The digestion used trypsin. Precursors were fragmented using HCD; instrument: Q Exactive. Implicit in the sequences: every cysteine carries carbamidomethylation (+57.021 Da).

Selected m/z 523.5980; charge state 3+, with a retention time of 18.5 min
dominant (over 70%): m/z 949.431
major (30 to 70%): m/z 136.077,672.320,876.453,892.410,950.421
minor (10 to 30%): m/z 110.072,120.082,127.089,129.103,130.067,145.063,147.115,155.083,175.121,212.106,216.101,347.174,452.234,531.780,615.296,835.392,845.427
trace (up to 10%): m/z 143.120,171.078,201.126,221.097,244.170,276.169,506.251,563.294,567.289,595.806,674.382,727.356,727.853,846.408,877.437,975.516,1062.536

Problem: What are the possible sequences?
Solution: SGAYGASVSDEELKR [0.99]

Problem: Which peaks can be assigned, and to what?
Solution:
136.077	immonium Y
145.063	b2+
175.121	y1+
216.101	b3+
531.780	y9++
567.289	y10++
595.806	y11++
674.382	y5+
876.453	y7+
975.516	y8+
1062.536	y9+

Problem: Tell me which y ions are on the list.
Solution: y1, y5, y7, y8, y9, y10 and y11.

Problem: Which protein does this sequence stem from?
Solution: MICOS complex subunit MIC19 (CHCHD3, Q9NX63), residues 50 to 64.

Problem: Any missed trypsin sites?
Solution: Yes, 1: after K14.

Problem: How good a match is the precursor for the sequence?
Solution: The theoretical value, m/z 523.5899, yields a relative error of +15.5 ppm.